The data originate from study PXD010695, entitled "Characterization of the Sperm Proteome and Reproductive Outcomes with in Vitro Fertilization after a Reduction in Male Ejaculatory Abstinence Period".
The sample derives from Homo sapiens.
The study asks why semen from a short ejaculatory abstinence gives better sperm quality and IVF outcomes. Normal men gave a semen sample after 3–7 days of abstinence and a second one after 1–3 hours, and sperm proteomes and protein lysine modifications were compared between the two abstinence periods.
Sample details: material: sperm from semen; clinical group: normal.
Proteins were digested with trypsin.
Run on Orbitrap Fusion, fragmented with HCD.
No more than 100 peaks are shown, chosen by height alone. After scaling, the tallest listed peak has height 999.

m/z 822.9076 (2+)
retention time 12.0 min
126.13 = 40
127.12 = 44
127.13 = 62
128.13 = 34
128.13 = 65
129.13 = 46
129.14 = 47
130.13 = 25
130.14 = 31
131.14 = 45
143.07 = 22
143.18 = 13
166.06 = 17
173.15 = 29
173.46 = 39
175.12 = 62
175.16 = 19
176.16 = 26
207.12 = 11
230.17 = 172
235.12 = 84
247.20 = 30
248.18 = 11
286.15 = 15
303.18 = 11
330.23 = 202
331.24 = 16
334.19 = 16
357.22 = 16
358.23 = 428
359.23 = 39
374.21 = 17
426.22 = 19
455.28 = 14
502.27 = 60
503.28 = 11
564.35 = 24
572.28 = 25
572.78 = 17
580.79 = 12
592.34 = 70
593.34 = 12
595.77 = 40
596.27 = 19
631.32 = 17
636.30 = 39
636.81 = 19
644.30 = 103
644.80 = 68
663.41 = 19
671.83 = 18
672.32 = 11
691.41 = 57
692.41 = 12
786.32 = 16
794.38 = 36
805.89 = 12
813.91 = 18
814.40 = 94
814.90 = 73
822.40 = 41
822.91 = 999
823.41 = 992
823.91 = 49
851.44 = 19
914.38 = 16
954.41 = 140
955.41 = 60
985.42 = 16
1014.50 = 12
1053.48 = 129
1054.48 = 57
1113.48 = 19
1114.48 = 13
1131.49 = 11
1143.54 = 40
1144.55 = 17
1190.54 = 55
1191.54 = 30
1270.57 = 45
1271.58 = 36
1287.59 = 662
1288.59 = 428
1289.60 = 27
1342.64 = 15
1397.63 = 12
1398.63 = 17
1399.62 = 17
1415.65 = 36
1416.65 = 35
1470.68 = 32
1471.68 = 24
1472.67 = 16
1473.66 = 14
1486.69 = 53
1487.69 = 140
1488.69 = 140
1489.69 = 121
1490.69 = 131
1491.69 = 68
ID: [+229.1629]-QPHVC[+57.0215]YEQAQR
How sure: very strong
PTMs: a TMT 6/10/11-plex tag on the N-terminus and carbamidomethylation on C5
Molecular formula: C67[13C]4H110N21[15N]O21S
Theoretical neutral mass: 1643.8041 Da
Precursor mass error: -2.1 ppm
Explained intensity: 84%
Bonds covered: 10 of 10
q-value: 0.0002
Protein's organism: Homo sapiens
Observed mass: 1643.801 Da
Order not fixed by the main ion series: none
Peak annotations:
175.12 → y1 +R
303.18 → y2 +Q
374.21 → y3 +A
502.27 → y4 +Q
631.32 → y5 +E
794.38 → y6 +Y
954.41 → y7 +C[+57.0215]
1053.48 → y8 +V
1190.54 → y9 +H
595.77 → y9^2
1287.59 → y10 +P
644.30 → y10^2
358.23 → b1 +[+229.1629]-Q
455.28 → b2 +P
592.34 → b3 +H
691.41 → b4 +V
851.44 → b5 +C[+57.0215]
426.22 → b5^2
1014.50 → b6 +Y
1143.54 → b7 +E
572.28 → b7^2
636.30 → b8^2 +Q
1342.64 → b9 +A
671.83 → b9^2
286.15 → y2-NH3
1270.57 → y10-NH3
330.23 → a1
564.35 → a3
663.41 → a4
813.91 → precursor-H2O^2
814.40 → precursor-NH3^2
822.91 → precursor^2
207.12 → internal PH-CO
235.12 → internal PH
334.19 → internal PHV
786.32 → internal PHVC[+57.0215]YE
230.17 → whole tag
126.13 → tag reporter
127.12 → tag reporter
127.13 → tag reporter
128.13 → tag reporter
128.13 → tag reporter
129.13 → tag reporter
129.14 → tag reporter
130.13 → tag reporter
130.14 → tag reporter
131.14 → tag reporter
331.24 → a1 iso1
359.23 → b1 iso1
503.28 → y4 iso1
572.78 → b7^2 iso1
593.34 → b3 iso1
596.27 → y9^2 iso1
636.81 → b8^2 iso1
644.80 → y10^2 iso1
672.32 → b9^2 iso1
692.41 → b4 iso1
814.90 → precursor-NH3^2 iso1
823.41 → precursor^2 iso1
823.91 → precursor^2 iso2
955.41 → y7 iso1
1054.48 → y8 iso1
1144.55 → b7 iso1
1191.54 → y9 iso1
1271.58 → y10-NH3 iso1
1288.59 → y10 iso1
1289.60 → y10 iso2